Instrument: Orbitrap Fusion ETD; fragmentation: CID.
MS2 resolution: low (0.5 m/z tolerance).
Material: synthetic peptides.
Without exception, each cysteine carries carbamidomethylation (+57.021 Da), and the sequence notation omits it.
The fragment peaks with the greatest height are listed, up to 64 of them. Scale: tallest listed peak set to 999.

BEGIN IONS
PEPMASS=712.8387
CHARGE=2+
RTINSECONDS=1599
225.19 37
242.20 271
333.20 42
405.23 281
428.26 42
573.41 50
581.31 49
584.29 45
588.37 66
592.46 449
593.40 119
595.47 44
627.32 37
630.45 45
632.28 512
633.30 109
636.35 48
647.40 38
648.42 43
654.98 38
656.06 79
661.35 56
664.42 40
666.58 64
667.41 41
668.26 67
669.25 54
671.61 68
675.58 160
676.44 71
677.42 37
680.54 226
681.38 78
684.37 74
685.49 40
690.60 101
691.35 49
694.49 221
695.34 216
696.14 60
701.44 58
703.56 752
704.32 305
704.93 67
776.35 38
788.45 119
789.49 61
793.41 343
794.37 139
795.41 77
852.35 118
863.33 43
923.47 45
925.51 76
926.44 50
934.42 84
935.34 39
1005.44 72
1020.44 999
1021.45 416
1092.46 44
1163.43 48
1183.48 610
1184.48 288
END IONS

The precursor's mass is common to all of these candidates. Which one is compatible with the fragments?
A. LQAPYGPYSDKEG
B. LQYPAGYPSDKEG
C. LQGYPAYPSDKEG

B, namely LQYPAGYPSDKEG.

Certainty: 99%
Annotated peaks: 225.19 = b2-NH3, 242.20 = b2, 333.20 = y3, 405.23 = b3, 573.41 = b5, 592.46 = y11++, 630.45 = b6, 632.28 = y6, 633.30 = y6 iso1, 675.58 = b12++, 703.56 = p-H2O++, 776.35 = b7-NH3, 793.41 = b7, 794.37 = b7 iso1, 852.35 = y8, 923.47 = y9, 1020.44 = y10, 1021.45 = y10 iso1, 1092.46 = b10, 1183.48 = y11, 1184.48 = y11 iso1